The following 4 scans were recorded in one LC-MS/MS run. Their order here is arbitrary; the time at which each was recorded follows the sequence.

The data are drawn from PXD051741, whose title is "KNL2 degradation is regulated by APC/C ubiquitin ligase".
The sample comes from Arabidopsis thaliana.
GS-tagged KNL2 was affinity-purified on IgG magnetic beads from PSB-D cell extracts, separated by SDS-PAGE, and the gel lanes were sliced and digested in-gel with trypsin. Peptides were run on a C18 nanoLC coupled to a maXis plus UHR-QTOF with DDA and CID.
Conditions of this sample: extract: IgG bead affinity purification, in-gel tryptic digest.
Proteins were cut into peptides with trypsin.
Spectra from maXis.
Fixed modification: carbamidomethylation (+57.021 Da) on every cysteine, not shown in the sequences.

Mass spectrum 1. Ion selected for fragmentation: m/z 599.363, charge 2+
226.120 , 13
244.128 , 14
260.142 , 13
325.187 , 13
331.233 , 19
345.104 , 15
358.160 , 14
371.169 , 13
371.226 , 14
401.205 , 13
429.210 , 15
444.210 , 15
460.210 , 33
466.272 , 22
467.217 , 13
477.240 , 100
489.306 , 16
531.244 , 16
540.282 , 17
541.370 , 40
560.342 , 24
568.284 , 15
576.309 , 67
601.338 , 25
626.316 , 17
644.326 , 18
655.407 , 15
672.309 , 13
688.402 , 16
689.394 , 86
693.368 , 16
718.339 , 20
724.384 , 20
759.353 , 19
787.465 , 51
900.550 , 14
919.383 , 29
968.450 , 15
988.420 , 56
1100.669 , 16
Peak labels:
787.47,y7
560.34,y5
688.40,y6
1100.67,y10
489.31,y4
900.55,y8
371.23,y3-NH3
Shortlist:
#1 PSLLVQATQLK, 99%
RT (min): 36.4

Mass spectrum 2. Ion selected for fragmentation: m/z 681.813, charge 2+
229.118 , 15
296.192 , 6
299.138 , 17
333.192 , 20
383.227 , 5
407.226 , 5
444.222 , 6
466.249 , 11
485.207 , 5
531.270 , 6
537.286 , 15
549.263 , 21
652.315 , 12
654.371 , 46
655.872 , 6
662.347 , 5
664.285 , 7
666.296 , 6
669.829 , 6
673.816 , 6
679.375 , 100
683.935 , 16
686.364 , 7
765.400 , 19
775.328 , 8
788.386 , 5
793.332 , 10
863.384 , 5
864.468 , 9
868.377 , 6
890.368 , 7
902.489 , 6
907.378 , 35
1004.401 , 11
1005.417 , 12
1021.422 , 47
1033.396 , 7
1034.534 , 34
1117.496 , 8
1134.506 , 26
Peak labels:
1021.42,y8
907.38,y7
1134.51,y9
549.26,y4
333.19,y2
229.12,b2
1004.40,y8-NH3
793.33,y6
775.33,y6-H2O
664.29,y5
444.22,y3-H2O
Shortlist:
#1 EVINNEDSEWK, 99%
RT (min): 29.7

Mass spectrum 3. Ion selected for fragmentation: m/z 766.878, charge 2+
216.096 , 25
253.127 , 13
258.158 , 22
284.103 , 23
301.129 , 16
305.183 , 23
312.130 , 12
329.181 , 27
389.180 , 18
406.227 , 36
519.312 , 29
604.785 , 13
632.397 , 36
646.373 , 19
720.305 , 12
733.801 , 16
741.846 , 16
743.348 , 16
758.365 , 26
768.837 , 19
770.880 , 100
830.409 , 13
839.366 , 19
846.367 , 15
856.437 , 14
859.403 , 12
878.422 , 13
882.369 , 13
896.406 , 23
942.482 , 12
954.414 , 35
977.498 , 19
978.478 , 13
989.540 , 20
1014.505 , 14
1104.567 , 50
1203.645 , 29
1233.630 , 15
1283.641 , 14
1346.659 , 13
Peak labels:
1104.57,y10
406.23,y4
632.40,y6
519.31,y5
758.37,parent-NH3^2+
284.10,b2-NH3
305.18,y3
989.54,y9
301.13,b2
1346.66,y12
Shortlist:
#1 WNQN[+0.9840]GNWLLTASK, 99%
RT (min): 42.2

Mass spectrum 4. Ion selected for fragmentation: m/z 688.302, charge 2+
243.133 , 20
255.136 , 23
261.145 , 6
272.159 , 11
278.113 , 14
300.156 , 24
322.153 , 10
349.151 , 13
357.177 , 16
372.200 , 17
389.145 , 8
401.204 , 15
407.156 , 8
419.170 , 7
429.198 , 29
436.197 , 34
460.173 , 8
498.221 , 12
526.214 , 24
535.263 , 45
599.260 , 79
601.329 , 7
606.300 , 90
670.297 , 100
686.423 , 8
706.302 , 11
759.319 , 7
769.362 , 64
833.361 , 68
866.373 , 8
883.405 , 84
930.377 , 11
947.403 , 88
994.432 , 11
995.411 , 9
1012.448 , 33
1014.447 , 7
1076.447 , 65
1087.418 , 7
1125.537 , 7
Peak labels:
670.30,y5
606.30,y5-CH4SO
947.40,y7
883.41,y7-CH4SO
599.26,y4
833.36,y6
1076.45,y8
769.36,y6-CH4SO
535.26,y4-CH4SO
436.20,y3
1012.45,y8-CH4SO
429.20,b4
300.16,b3
526.21,b5-NH3
243.13,internal LE
372.20,y3-CH4SO
357.18,internal LEN
401.20,a4
278.11,internal NY
349.15,internal NYA
930.38,y7-NH3
706.30,b6
272.16,a3
322.15,y2
407.16,internal ENY
389.15,internal ENY-H2O
419.17,y3-NH3
1125.54,y9-CH4SO
Shortlist:
#1 N[+0.9840]ALENYAYNM[+15.9949]R, 98%
RT (min): 36.0